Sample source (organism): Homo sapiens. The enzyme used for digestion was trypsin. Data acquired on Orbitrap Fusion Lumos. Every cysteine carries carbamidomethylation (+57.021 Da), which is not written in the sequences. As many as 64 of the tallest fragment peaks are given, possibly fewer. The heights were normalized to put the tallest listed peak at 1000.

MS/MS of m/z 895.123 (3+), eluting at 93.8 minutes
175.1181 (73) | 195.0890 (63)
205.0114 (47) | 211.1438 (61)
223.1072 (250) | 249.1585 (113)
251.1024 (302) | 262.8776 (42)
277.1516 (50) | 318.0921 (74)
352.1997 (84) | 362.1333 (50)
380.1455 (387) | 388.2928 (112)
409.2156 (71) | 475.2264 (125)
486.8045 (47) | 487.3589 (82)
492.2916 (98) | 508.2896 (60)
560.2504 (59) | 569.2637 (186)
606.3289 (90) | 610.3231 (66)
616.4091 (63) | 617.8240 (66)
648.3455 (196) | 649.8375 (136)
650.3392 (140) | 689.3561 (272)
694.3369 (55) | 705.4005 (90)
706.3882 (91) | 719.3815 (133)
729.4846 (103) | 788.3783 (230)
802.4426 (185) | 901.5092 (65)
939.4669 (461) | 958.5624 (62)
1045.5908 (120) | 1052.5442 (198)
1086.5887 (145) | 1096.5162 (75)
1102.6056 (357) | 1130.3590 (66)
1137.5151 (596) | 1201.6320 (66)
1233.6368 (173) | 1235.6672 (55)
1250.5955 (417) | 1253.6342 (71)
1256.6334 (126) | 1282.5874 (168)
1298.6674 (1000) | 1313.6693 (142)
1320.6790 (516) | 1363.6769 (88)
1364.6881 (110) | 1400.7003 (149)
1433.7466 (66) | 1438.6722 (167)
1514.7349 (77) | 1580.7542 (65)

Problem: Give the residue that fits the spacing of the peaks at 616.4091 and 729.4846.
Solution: It works out to 113.0755, which fits leucine or isoleucine (L/I) (residue mass 113.0841).

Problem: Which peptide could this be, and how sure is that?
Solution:
1) AAIVHNVDSDDLISMGSNDIEVLKK (very high)

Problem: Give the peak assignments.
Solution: {"388.2928": "y3", "487.3589": "y4", "616.4091": "y5", "729.4846": "y6", "958.5624": "y8", "1045.5908": "y9", "1102.6056": "y10", "1233.6368": "y11", "1320.6790": "y12", "1433.7466": "y13", "492.2916": "b5", "606.3289": "b6", "705.4005": "b7", "1137.5151": "b11", "569.2637": "b11++", "1250.5955": "b12", "1363.6769": "b13", "560.2504": "b11-H2O++", "318.0921": "internal DSD", "1364.6881": "b13 iso1"}
Looks chimeric with: YLNSGGFIGYAPYVNR (2+), giving y1 175.1181, b2 277.1516, y5 648.3455, y6 719.3815, y8 939.4669, y9 1052.5442, y11 1256.6334, y13 1400.7003, y14 1514.7349